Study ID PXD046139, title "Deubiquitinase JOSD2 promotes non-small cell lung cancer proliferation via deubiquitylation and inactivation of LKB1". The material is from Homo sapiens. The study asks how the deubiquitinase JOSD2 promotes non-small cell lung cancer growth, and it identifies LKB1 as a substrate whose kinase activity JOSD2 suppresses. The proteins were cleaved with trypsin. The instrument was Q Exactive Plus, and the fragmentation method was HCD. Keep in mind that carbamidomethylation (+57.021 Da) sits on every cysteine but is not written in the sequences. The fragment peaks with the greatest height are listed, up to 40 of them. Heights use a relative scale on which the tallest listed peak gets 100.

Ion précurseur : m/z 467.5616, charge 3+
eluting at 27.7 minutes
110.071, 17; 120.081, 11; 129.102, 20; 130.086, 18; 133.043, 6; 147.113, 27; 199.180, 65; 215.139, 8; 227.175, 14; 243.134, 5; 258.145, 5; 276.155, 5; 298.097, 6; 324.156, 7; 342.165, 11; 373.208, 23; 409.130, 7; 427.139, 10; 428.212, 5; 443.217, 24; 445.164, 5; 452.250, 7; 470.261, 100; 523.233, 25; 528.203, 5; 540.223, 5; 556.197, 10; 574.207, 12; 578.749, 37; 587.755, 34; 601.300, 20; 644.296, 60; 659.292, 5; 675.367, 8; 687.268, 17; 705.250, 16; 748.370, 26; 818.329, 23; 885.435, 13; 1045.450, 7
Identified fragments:
- y1 +K, 147.113
- y2 +E, 276.155
- y3 +P, 373.208
- y4 +P, 470.261
- y5 +M, 601.300
- y6 +F, 748.370
- y7 +H, 885.435
- y7++, 443.217
- y8 +C, 1045.450
- y8++, 523.233
- y9++ +E, 587.755
- y10++ +L, 644.296
- b2 +LL, 227.175
- y1-H2O, 129.102
- y1-NH3, 130.086
- y2-H2O, 258.145
- y4-H2O, 452.250
- y9-H2O++, 578.749
- a2, 199.180
- internal-LE-CO, 215.139
- internal-LE, 243.134
- internal-CH, 298.097
- internal-PPE, 324.156
- internal-ECH-H2O, 409.130
- internal-ECH, 427.139
- internal-CHF, 445.164
- internal-LECH, 540.223
- internal-ECHF, 574.207
- Imm-H, 110.071
- Imm-F, 120.081
- Imm-C(cam), 133.043
Peptide: LLECHFMPPEK
Confidence in the match: 99%
Modified residues: only the fixed ones
Chemical formula: C63H97N15O17S2
Theoretical neutral mass: 1399.6628 Da
Precursor mass error: +0.1 ppm
Intensity explained: 86%
Bond coverage: 10 of 10
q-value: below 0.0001
Organism: Homo sapiens
Stretches of unproven order: none